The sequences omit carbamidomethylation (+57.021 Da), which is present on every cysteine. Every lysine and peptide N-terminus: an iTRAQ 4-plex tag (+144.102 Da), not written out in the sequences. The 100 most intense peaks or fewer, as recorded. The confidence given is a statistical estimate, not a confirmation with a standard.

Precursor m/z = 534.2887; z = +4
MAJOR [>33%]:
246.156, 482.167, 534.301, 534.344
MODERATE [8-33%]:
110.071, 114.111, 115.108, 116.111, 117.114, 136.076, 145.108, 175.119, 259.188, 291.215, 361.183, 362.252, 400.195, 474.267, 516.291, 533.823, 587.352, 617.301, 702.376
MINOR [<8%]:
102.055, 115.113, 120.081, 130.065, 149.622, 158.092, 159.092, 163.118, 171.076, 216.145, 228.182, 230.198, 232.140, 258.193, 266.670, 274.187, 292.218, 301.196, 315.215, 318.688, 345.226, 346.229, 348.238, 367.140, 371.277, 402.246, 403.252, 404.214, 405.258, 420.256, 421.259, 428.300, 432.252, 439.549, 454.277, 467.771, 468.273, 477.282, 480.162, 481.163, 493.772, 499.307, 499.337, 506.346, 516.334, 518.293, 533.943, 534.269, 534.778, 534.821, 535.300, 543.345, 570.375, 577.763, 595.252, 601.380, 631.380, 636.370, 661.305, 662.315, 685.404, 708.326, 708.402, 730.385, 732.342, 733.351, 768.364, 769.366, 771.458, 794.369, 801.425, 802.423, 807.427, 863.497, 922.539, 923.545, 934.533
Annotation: y1+ +K (291.215) | y2+ +A (362.252) | y3+ +H (499.307) | y4+ +H (636.370) | y4++ (318.688) | y7+ +GGL (863.497) | y7++ (432.252) | y8+ +A (934.533) | y8++ (467.771) | b4+ (617.301) | b5+ +I (730.385) | b6+ +A (801.425) | y1-NH3+ (274.187) | y2-NH3+ (345.226) | internal VNW (400.195) | Imm-H (110.071) | Imm-W (159.092) | whole tag (145.108) | tag reporter (114.111) | tag reporter (115.108) | tag reporter (115.113) | tag reporter (116.111) | tag reporter (117.114) | y1+ isotope (292.218) | y8++ isotope (468.273) | b6+ isotope (802.423)
Candidate: QQTDIAVNWAGGLHHAK
Match confidence: 0.99
PTMs: only the fixed ones
Molecular formula: C89[13C]6H148N28[15N]2O26
Theoretical neutral mass: 2133.1323 Da
Mass error: -3.1 ppm
Cleavages seen: 9 of 16
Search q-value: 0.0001
Protein: Histone deacetylase 1 (Hdac1, O09106)
Location: 127-143
Species: Mus musculus
Neutral mass: 2133.126 Da
Order taken from the database: Q1-D4, V7-W9, G11-L13

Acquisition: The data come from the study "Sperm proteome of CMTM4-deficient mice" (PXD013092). The sample comes from Mus musculus. Experimental condition: material: sperm; itraq mix: Cmtm4 knockout and wild type. The protease here was trypsin. The instrument in this experiment was Q Exactive.